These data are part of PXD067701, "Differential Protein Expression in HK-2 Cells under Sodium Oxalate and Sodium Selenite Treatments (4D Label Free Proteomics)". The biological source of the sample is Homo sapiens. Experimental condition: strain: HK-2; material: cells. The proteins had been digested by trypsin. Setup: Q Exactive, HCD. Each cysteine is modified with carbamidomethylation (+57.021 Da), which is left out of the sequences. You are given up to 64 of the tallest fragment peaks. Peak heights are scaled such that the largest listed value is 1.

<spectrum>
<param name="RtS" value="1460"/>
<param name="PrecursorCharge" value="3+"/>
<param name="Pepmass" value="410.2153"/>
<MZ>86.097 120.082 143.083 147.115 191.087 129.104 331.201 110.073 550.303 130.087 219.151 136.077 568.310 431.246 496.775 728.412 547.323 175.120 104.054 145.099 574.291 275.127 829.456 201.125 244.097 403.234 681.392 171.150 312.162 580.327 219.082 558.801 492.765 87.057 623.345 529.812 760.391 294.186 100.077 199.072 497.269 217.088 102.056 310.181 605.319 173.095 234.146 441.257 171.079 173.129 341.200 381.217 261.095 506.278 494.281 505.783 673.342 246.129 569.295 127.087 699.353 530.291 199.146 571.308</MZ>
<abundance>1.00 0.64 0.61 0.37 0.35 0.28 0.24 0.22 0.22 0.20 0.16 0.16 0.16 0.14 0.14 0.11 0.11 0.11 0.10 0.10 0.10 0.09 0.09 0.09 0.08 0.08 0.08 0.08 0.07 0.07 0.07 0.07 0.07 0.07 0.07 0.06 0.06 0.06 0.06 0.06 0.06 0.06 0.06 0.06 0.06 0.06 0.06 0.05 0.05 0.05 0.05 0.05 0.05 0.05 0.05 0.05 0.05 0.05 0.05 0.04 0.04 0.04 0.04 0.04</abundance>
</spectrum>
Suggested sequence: SMESLIHHFK (confidence 0.99)
Elemental formula: C55H85N15O15S; Calculated monoisotopic mass: 1227.6070 Da; Error: +13.8 ppm; Share of listed intensity explained: 54%; Bond coverage: 8 of 9; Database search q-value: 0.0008; Protein: NADH dehydrogenase [ubiquinone] iron-sulfur protein 2, mitochondrial (NDUFS2, O75306); Location: 374-383; Species: Homo sapiens; Order not shown by the fragments: S4-L5
Peaks accounted for: 86.10 is immonium L/I, 102.06 is immonium E, 104.05 is immonium M, 110.07 is immonium H, 120.08 is immonium F, 129.10 is y1-H2O+, 130.09 is y1-NH3+, 147.12 is y1+, 173.13 is SL-CO internal, 191.09 is a2+, 201.13 is SL internal, 219.08 is b2+, 261.10 is ME internal, 275.13 is HH internal, 294.19 is y2+, 341.20 is y5++, 431.25 is y3+, 441.26 is y7++, 496.78 is y8-H2O++, 497.27 is y8-NH3++, 505.78 is y8++, 568.31 is y4+, 571.31 is y9++, 681.39 is y5+